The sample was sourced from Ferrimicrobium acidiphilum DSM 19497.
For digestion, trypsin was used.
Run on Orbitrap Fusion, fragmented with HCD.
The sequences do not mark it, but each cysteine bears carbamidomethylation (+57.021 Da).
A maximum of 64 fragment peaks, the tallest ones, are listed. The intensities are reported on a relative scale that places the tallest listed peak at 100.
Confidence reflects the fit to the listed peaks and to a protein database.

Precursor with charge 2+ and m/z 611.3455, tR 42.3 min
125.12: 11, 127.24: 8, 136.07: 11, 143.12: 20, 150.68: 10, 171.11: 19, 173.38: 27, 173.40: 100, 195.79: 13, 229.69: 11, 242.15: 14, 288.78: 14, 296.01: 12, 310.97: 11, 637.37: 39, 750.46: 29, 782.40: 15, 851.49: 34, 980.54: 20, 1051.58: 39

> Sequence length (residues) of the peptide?
11 amino acid residues.

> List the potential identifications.
1. GIAETIVYLSR, very high

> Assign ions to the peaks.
[(136.07, "immonium Y"), (143.12, "a2"), (171.11, "b2"), (242.15, "b3"), (637.37, "y5"), (750.46, "y6"), (851.49, "y7"), (980.54, "y8"), (1051.58, "y9")]

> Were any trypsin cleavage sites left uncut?
Missed sites: 0.

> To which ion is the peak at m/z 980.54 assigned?
You are looking at y8 at m/z 980.54, which corresponds to the last 8 residues (ETIVYLSR), charge 1+.